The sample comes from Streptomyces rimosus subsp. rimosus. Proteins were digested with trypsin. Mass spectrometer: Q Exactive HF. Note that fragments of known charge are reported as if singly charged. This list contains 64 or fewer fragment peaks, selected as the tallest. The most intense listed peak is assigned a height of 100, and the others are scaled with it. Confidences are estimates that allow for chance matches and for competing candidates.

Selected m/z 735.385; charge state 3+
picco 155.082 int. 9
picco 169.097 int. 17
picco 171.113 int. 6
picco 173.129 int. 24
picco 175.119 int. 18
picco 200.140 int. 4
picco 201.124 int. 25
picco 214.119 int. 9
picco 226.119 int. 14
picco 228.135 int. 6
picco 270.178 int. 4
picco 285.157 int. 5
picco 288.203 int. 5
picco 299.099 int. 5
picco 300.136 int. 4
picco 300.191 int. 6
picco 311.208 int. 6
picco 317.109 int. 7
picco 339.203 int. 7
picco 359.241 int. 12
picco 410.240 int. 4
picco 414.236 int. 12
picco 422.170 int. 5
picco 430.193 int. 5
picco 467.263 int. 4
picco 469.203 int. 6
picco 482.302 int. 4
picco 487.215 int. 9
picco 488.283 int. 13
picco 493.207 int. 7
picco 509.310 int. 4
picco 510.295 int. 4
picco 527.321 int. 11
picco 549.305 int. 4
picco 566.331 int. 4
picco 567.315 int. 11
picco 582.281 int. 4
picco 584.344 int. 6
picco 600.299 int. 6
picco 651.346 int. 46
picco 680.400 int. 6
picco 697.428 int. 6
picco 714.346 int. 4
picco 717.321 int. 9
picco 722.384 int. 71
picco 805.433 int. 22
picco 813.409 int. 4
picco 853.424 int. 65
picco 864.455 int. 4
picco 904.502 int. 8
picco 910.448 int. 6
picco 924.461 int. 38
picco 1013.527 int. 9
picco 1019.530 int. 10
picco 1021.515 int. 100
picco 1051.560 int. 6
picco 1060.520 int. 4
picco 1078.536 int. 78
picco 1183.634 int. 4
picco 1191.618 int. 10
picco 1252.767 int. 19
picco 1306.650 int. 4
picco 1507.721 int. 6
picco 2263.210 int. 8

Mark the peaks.
175.119 y1 +R | 288.203 y2 +L | 359.241 y3 +A | 488.283 y4 +E | 651.346 y5 +Y | 722.384 y6 +A | 853.424 y7 +M | 924.461 y8 +A | 1021.515 y9 +P | 1078.536 y10 +G | 1191.618 y11 +L | 1306.650 y12 +D | 1507.721 y15 +GGS | 201.124 b2 +TV | 300.191 b3 +V | 414.236 b4 +N | 527.321 b5 +I | 584.344 b6 +G | 697.428 b7 +I | 1013.527 b11 | 1183.634 b13 +LG | 1060.520 y10-H2O | 509.310 b5-H2O | 510.295 b5-NH3 | 566.331 b6-H2O | 567.315 b6-NH3 | 680.400 b7-NH3 | 173.129 a2 | 155.082 int GP | 169.097 int PA | 171.113 int IG | 200.140 int NI-CO | 214.119 int VN | 226.119 int GPA | 228.135 int NI | 285.157 int NIG | 300.136 int PAM | 317.109 int GGSD | 339.203 int LGPA

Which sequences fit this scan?
TVVNIGIGGSDLGPAMAYEALR (99%)